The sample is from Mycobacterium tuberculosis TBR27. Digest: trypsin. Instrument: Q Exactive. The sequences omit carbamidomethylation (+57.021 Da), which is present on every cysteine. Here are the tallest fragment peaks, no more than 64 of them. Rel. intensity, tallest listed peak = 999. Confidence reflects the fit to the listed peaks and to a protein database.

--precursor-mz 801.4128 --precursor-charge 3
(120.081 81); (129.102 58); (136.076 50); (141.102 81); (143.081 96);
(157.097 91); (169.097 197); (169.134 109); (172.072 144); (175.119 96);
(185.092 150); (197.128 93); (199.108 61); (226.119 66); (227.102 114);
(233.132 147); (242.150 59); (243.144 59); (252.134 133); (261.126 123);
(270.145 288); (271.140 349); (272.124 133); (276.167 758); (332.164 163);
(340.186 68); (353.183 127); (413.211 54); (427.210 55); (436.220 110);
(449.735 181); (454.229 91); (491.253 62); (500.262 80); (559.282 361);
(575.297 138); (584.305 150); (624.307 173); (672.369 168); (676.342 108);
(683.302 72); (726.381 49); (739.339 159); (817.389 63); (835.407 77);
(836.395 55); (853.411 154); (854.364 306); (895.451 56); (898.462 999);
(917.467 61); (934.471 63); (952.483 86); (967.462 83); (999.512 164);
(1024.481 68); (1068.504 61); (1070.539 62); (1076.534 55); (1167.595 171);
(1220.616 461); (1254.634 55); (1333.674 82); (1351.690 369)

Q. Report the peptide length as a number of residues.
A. Residues: 23.

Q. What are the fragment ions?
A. 175.119 [y1 +R]; 276.167 [y2 +T]; 559.282 [y5 +PAD]; 672.369 [y6 +L]; 898.462 [y8 +PE]; 449.735 [y8++]; 999.512 [y9 +T]; 500.262 [y9++]; 1070.539 [y10 +A]; 1167.595 [y11 +P]; 584.305 [y11++]; 1254.634 [y12 +S]; 1351.690 [y13 +P]; 676.342 [y13++]; 261.126 [b2 +M[Oxidation]I]; 332.164 [b3 +A]; 683.302 [b6 +STY]; 853.411 [b8 +LG]; 952.483 [b9 +V]; 271.140 [y5-H2O++]; 491.253 [y9-H2O++]; 575.297 [y11-H2O++]; 1333.674 [y13-H2O]; 197.128 [b2-CH4SO]; 835.407 [b8-H2O]; 934.471 [b9-H2O]; 233.132 [a2]; 129.102 [internal-GV-CO]; 141.102 [internal-PA-CO]; 157.097 [internal-GV]; 169.097 [internal-PA]; 185.092 [internal-PS]; 199.108 [internal-TP]; 227.102 [internal-PE]; 252.134 [internal-PAT-H2O]; 270.145 [internal-PAT]; 340.186 [internal-PEL]; 353.183 [internal-PSPA]; 454.229 [internal-PSPAT]; 136.076 [imm(Y)]

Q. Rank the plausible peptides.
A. M[Oxidation]IASTYLGVVPSPATPELPADTR (confidence 0.99)

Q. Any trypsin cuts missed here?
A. No missed sites.